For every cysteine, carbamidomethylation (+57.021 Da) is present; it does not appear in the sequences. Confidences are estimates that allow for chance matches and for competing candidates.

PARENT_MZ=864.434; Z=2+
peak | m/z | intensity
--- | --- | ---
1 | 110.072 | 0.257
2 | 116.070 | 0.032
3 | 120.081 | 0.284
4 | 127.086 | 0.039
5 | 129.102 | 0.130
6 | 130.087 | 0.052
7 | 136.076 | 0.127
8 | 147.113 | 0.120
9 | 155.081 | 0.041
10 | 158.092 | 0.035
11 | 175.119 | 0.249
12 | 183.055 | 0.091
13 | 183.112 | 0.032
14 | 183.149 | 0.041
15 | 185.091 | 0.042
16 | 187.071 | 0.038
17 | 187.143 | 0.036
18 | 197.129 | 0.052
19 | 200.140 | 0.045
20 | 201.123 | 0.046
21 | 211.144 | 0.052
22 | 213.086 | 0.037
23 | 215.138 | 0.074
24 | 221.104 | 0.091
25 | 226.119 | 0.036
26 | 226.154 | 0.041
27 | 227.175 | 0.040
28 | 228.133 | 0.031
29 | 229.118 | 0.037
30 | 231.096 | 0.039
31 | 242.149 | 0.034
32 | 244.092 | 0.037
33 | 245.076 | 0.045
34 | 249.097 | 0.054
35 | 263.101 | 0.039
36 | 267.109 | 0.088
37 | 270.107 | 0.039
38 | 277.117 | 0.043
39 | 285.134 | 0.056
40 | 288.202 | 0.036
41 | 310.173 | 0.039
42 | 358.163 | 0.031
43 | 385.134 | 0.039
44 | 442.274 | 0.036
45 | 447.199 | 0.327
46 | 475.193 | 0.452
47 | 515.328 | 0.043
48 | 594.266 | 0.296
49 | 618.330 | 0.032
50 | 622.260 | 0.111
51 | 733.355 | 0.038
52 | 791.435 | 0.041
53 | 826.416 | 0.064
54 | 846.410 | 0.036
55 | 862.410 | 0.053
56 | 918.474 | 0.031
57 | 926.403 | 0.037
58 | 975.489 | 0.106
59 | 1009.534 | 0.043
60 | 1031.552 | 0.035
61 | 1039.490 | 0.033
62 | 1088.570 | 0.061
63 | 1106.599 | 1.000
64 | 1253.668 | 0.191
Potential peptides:
  (pyro)-QPEHFPAFFEQVLR [99%]
Mods: cyclisation to pyroglutamate on the N-terminus
Chemical formula: C83H114N20O21
Monoisotopic mass: 1726.8467 Da
Explained intensity: 64%
Bond coverage: 7 of 13
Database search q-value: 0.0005
Neutral mass: 1726.853 Da
Residues whose order the peaks leave open: Q1-H4, A7-F8, F9-E10, Q11-V12
Fragment matches: 110.072 imm(H) | 120.081 imm(F) | 158.092 y1-NH3 | 175.119 y1 | 200.140 internal-QV-CO | 228.133 internal-QV | 249.097 internal-EH-H2O | 267.109 internal-EH | 277.117 internal-FE | 285.134 internal-HF | 288.202 y2 | 447.199 a4 | 475.193 b4 | 515.328 y4 | 594.266 a5 | 618.330 y10-H2O^2 | 622.260 b5 | 791.435 y6 | 1009.534 y8 | 1088.570 y9-H2O | 1106.599 y9 | 1253.668 y10

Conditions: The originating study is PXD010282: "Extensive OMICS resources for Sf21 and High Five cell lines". The study covers Spodoptera frugiperda and Trichoplusia ni. Conditions of this sample: strain: Sf21; material: cells; extract: tryptic peptides, high pH reversed-phase prefractionated; method: MaxQuant Andromeda peak list, HCD FTMS. Proteolysis was carried out with trypsin. Fragment m/z values are singly charged equivalents where a charge could be assigned, and as recorded otherwise.